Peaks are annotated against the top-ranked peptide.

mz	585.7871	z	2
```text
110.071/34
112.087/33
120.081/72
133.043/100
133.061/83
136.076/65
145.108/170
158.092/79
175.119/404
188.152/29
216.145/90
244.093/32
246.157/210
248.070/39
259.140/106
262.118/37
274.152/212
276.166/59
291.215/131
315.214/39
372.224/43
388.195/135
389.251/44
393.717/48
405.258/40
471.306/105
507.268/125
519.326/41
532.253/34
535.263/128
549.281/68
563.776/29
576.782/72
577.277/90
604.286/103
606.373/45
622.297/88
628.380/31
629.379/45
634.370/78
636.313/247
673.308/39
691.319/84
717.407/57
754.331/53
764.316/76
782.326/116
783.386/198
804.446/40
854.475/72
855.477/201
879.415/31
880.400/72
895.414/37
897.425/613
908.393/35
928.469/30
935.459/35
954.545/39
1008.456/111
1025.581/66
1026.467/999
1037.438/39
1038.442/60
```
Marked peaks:
| m/z | ion |
|---|---|
| 897.425 | y7+ |
| 175.119 | y1+ |
| 636.313 | y5+ |
| 274.152 | b1+ |
| 246.157 | a1+ |
| 783.386 | y6+ |
| 145.108 | intact tag |
| 388.195 | b2+ |
| 535.263 | b3+ |
| 507.268 | a3+ |
| 782.326 | b5+ |
| 259.140 | y2-NH3+ |
| 604.286 | b4-H2O+ |
| 133.043 | imm(C(cam)) |
| 577.277 | p-NH3++ |
| 622.297 | b4+ |
| 158.092 | y1-NH3+ |
| 764.316 | b5-H2O+ |
| 880.400 | y7-NH3+ |
| 120.081 | imm(F) |
| 576.782 | p-H2O++ |
| 549.281 | y4+ |
| 276.166 | y2+ |
| 754.331 | a5+ |
| 389.251 | y3+ |
| 372.224 | y3-NH3+ |
| 248.070 | int. SC(cam) |
| 895.414 | b6+ |
| 262.118 | int. NF |
| 532.253 | y4-NH3+ |
| 112.087 | imm(R-NH3) |
| 879.415 | y7-H2O+ |
First choice: (itraq4)-ENFSC(cam)LTR (0.99)
Modifications: an iTRAQ 4-plex tag on the N-terminus and carbamidomethylation on C5; Theoretical neutral mass: 1169.5621 Da; Backbone bonds with an ion: 7 of 7; Source protein: Malate dehydrogenase, cytoplasmic (Mdh1, P14152); Position in protein: 150-157; Protein's organism: Mus musculus; Precursor neutral mass: 1169.560 Da; Stretches of unproven order: none

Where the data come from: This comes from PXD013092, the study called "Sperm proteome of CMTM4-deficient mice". Source organism: Mus musculus. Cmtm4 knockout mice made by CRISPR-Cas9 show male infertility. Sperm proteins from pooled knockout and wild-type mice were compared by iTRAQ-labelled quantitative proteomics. Experimental condition: material: sperm; itraq mix: Cmtm4 knockout and wild type. The peptides result from digestion with trypsin. Instrument: Q Exactive.